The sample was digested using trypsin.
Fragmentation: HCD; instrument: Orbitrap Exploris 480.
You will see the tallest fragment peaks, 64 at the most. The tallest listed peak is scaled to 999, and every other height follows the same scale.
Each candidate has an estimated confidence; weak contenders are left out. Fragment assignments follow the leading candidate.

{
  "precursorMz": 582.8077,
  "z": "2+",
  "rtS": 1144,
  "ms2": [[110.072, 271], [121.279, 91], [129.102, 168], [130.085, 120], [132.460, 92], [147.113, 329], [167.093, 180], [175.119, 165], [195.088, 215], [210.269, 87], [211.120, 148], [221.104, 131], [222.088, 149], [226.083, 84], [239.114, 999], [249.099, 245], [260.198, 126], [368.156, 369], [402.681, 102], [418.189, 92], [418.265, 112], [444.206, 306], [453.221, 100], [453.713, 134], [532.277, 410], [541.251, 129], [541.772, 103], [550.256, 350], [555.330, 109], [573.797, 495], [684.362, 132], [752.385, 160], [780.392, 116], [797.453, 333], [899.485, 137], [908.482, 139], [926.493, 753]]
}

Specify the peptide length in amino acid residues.
10 residues.

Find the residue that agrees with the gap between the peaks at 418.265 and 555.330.
The interval measures 137.065 and matches histidine (H), residue mass 137.059.

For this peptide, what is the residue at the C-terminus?
The residue is lysine (K).

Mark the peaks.
239.114,b2
926.493,y8
573.797,precursor-H2O^2
532.277,y9^2
368.156,b3
797.453,y7
147.113,y1
444.206,b8-H2O^2
110.072,Imm-H
129.102,y1-H2O
211.120,a2
908.482,y8-H2O
684.362,y6
221.104,b2-H2O
260.198,y2
130.085,y1-NH3
418.265,y4
555.330,y5

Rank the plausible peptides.
THELEHSAIK - near certain

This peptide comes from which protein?
Phosphorylase b kinase regulatory subunit (Phkb, Q5RKH5), residues 111 to 120.